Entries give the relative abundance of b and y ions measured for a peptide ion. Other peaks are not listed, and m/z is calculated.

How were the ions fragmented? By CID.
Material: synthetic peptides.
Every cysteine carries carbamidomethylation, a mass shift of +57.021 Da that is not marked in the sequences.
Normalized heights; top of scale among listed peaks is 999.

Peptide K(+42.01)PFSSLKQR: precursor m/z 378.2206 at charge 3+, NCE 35
175.119	10	y1
268.166	20	b2
272.682	20	y4^2
295.153	20	b5^2
303.178	70	y2
316.198	10	y5^2
359.714	70	y6^2
415.234	30	b3
431.272	70	y3
433.248	210	y7^2
481.775	999	y8^2
544.357	20	y4
589.298	20	b5
631.389	10	y5
718.421	40	y6

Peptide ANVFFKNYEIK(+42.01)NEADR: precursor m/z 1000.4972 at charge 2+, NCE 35
285.156	20	b3
361.183	50	y3
432.224	40	b4
490.226	50	y4
579.293	100	b5
604.269	160	y5
647.307	20	y10^2
707.388	30	b6
711.355	110	y11^2
755.888	10	b12^2
774.374	300	y6
784.889	130	y12^2
821.430	100	b7
858.423	220	y13^2
887.458	360	y7
907.957	100	y14^2
964.979	50	y15^2
984.494	100	b8
1016.501	280	y8
1113.536	90	b9
1179.564	450	y9
1226.620	60	b10
1293.607	999	y10
1396.726	80	b11
1421.702	390	y11
1510.769	20	b12
1568.770	220	y12
1639.812	40	b13
1710.849	20	b14
1715.839	80	y13
1825.875	120	b15

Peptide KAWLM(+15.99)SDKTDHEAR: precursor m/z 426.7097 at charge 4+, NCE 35
175.119	24	y1
246.156	120	y2
256.632	169	y4^2
286.147	36	y7^3
323.673	24	b5^2
353.500	24	y9^3
364.670	24	y6^2
367.189	12	b6^2
375.199	193	y3
386.219	24	b3
402.512	108	y10^3
428.717	12	y7^2
440.207	60	y11^3
443.880	72	b11^3
486.231	60	y8^2
486.894	72	b12^3
499.303	84	b4
502.233	397	y12^3
512.258	48	y4
525.912	999	y13^3
529.747	229	y9^2
596.787	108	b10^2
603.264	132	y10^2
627.284	36	y5
646.338	24	b5
659.806	180	y11^2
665.316	36	b11^2
728.332	12	y6
848.397	12	b7

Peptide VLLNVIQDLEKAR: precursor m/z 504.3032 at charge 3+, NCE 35
213.160	70	b2
326.244	10	b3
430.235	20	y7^2
440.287	10	b4
486.777	100	y8^2
536.311	40	y9^2
539.355	20	b5
593.333	100	y10^2
649.875	999	y11^2
706.417	90	y12^2

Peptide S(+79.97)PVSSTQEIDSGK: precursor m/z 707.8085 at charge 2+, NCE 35
265.058	40	b2
291.166	130	y3
364.127	470	b3
388.693	30	y7^2
406.193	290	y4
439.217	10	y8^2
451.159	140	b4
519.277	120	y5
526.249	20	y10^2
538.191	40	b5
575.783	260	y11^2
624.309	90	y12^2
639.239	30	b6
648.320	120	y6
776.378	100	y7
877.426	140	y8
896.340	50	b8
964.458	310	y9
1009.424	70	b9
1051.490	999	y10
1124.451	110	b10
1150.559	30	y11
1211.483	20	b11
1268.504	10	b12

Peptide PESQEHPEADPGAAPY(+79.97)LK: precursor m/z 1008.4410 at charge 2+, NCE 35
503.227	10	y3
571.236	10	b5
600.279	200	y4
671.316	80	y5
708.295	160	b6
742.354	20	y6
799.375	30	y7
878.846	70	b16^2
895.393	90	y16^2
896.428	929	y8
934.390	40	b8
935.388	70	b17^2
959.915	450	y17^2
1082.492	20	y10
1120.454	999	b10
1211.534	10	y11
1274.528	10	b12
1308.587	160	y12
1345.566	100	b13
1416.603	260	b14
1445.646	30	y13

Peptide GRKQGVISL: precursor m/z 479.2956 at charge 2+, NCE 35
214.130	33	b2
219.134	322	y2
313.690	111	b6^2
332.218	89	y3
342.225	78	b3
370.232	999	b7^2
413.748	533	b8^2
470.283	533	b4
527.305	55	b5
616.366	22	y6
626.373	522	b6
739.457	577	b7
744.461	44	y7
826.489	22	b8

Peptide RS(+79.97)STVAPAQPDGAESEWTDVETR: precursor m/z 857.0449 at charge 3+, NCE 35
276.167	100	y2
310.156	10	y5^2
324.107	10	b2
341.650	40	b6^2
390.176	20	b7^2
405.209	120	y3
411.139	10	b3
425.695	50	b8^2
453.719	50	y7^2
489.724	40	b9^2
504.278	100	y4
512.186	20	b4
518.241	10	y8^2
538.250	20	b10^2
561.757	20	y9^2
595.764	40	b11^2
611.255	140	b5
619.305	170	y5
624.274	30	b12^2
626.278	30	y10^2
659.793	90	b13^2
661.797	20	y11^2
682.292	769	b6
690.307	30	y12^2
720.352	270	y6
724.314	150	b14^2
747.821	50	y13^2
767.830	70	b15^2
779.345	70	b7
796.347	999	y14^2
832.352	320	b16^2
895.895	30	y16^2
906.432	320	y7
925.391	180	b17^2
944.421	689	y17^2
975.915	90	b18^2
978.440	709	b9
979.940	440	y18^2
1029.474	40	y19^2
1033.429	120	b19^2
1035.474	120	y8
1075.493	40	b10
1079.998	30	y20^2
1082.963	100	b20^2
1122.506	250	y9
1123.514	90	y21^2
1147.484	70	b21^2
1190.520	50	b11
1198.008	30	b22^2
1251.549	120	y10
1318.579	20	b13
1322.586	30	y11
1379.607	40	y12
1494.634	10	y13
1591.687	160	y14

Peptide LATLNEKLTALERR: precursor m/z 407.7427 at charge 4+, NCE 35
166.114	20	y2^2
185.128	70	b2
215.466	20	y5^3
286.176	10	b3
287.177	10	y4^2
322.696	40	y5^2
331.220	10	y2
372.556	10	y9^3
373.219	270	y6^2
385.724	70	b7^2
399.260	230	b4
429.761	270	y7^2
442.266	20	b8^2
448.265	80	y11^3
481.947	999	y12^3
485.284	20	b13^3
493.809	50	y8^2
505.626	450	y13^3
528.308	20	b10^2
615.352	120	y10^2
671.894	20	y11^2

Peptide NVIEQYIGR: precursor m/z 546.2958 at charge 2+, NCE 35
175.119	10	y1
214.119	280	b2
232.140	150	y2
327.203	220	b3
345.224	80	y3
439.740	80	y7^2
456.245	80	b4
489.274	30	y8^2
508.288	130	y4
584.304	50	b5
636.346	150	y5
747.367	60	b6
765.389	470	y6
860.451	130	b7
878.473	999	y7
917.473	20	b8

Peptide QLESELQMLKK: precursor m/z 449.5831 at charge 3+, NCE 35
380.741	437	y6^2
488.778	999	y8^2
519.332	125	y4
553.300	937	y9^2
600.818	62	b10^2

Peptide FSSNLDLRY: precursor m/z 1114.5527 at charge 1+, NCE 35
338.182	20	y2
451.266	999	y3
549.267	50	b5
566.293	40	y4
664.294	40	b6
679.377	20	y5
777.378	30	b7
793.420	20	y6
880.452	60	y7
933.479	310	b8
967.484	20	y8

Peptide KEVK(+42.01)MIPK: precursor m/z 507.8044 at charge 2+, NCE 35
147.113	10	y1
244.166	599	y2
244.649	50	y4^2
258.145	30	b2
357.213	100	b3
434.752	10	b7^2
488.290	60	y4
527.319	40	b4
658.359	230	b5
757.464	350	y6
771.443	999	b6
868.496	50	b7
886.507	699	y7